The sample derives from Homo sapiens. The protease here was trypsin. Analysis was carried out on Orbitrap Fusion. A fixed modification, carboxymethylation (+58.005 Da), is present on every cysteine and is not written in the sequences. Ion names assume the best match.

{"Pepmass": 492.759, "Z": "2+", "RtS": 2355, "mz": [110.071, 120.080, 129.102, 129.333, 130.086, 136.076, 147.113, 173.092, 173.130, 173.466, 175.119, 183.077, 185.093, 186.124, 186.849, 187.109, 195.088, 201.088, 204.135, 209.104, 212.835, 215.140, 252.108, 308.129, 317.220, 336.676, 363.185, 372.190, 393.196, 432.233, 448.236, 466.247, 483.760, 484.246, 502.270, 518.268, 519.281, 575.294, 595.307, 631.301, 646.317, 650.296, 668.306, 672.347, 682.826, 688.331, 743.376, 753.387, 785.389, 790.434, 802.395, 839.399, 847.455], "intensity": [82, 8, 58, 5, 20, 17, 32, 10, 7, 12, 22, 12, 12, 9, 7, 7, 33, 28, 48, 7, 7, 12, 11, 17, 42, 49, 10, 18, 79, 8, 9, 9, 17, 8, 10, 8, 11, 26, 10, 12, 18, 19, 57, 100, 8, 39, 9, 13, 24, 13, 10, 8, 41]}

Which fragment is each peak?
mz,ion
110.07,Imm-H
129.10,y1-H2O
130.09,y1-NH3
147.11,y1
186.12,y2-H2O
187.11,y2-NH3
195.09,b2
204.14,y2
252.11,b3
317.22,y3
448.24,b5-H2O
466.25,b5
483.76,precursor-H2O 2+
484.25,precursor-NH3 2+
519.28,y5
650.30,b7-H2O
668.31,b7
790.43,y8
847.46,y9

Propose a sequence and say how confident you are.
{"HGGTLSDLGK": 0.99}